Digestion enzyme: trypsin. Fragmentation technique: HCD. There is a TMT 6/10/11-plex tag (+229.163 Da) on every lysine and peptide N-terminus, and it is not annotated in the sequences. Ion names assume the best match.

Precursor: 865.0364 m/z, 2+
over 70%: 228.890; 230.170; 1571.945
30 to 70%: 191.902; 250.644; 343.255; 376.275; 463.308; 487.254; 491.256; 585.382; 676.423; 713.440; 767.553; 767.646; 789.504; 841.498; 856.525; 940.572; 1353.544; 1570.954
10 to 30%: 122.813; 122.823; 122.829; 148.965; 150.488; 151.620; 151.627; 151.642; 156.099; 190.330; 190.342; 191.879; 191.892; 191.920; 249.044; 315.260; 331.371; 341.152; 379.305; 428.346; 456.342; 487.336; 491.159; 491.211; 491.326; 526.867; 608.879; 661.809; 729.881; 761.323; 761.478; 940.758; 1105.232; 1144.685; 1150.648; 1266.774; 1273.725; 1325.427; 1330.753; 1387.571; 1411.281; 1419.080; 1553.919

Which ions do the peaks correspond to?
  376.28 y1
  463.31 y2
  676.42 y4
  789.50 y5
  1144.69 y8
  1273.73 y9
  343.26 b1
  456.34 b2
  585.38 b3
  713.44 b4
  841.50 b5
  940.57 b6
  1266.77 b9
  315.26 a1
  428.35 a2
  856.53 precursor-NH3++
  230.17 intact tag

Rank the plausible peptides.
1. LLEQQVLNVSK (prob. 99%)

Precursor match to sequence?
Using the theoretical m/z of 865.0348, one obtains an error of +1.8 ppm.

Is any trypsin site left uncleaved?
None present.